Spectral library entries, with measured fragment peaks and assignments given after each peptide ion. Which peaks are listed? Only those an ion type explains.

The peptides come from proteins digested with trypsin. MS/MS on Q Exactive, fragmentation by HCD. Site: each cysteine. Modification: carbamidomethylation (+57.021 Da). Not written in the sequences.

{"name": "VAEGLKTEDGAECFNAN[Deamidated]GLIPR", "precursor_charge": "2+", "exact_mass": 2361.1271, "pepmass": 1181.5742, "data": {"175.119": [7, "y1"], "272.172": [35, "y2"], "300.156": [4, "b3"], "357.176": [6, "b4"], "371.191": [8, "internal AEGL"], "385.255": [8, "y3"], "442.266": [13, "a5"], "470.261": [13, "b5"], "555.361": [100, "y5"], "598.357": [9, "b6"], "670.388": [19, "y6"], "699.404": [11, "b7"], "741.427": [7, "y7"], "828.447": [9, "b8"], "855.472": [7, "y8"], "943.474": [48, "b9"], "946.946": [17, "y17++"], "1002.535": [6, "y9"], "1023.493": [4, "y19-NH3++"], "1031.995": [16, "y19++"], "1071.524": [5, "b11"], "1087.517": [4, "y20-H2O++"], "1096.517": [9, "y20++"], "1132.039": [5, "y21++"], "1162.564": [14, "y10"], "1172.568": [35, "p-H2O++"], "1200.575": [7, "b12"], "1291.608": [9, "y11"], "1362.637": [4, "y12"], "1419.667": [52, "y13"], "1507.661": [3, "b14"], "1534.695": [16, "y14"], "1663.740": [13, "y15"], "1692.745": [7, "b16"], "1764.786": [33, "y16"], "1807.781": [39, "b17"], "1892.878": [11, "y17"], "2090.966": [9, "b20"]}}
Chance of being right: 99%

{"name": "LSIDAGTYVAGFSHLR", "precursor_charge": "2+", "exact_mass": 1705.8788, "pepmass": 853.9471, "data": {"120.081": [39, "immonium F"], "136.076": [19, "immonium Y"], "173.129": [35, "a2"], "175.119": [53, "y1"], "201.124": [53, "b2"], "229.118": [14, "internal ID"], "288.204": [14, "y2"], "296.197": [18, "b3-H2O"], "300.157": [17, "internal IDA"], "316.150": [23, "internal SID"], "345.140": [15, "internal DAGT"], "387.188": [24, "internal SIDA"], "429.236": [22, "b4"], "512.296": [28, "y4"], "639.834": [14, "y12++"], "640.333": [15, "b7-H2O"], "697.349": [15, "y13++"], "716.386": [67, "y6"], "753.891": [13, "y14++"], "787.422": [100, "y7"], "797.404": [19, "y15++"], "845.443": [37, "p-NH3++"], "886.491": [71, "y8"], "1049.551": [68, "y9"], "1150.602": [37, "y10"], "1189.622": [21, "y11-H2O"], "1207.623": [80, "y11"], "1278.662": [29, "y12"], "1393.690": [43, "y13"]}}
Chance of being right: 99%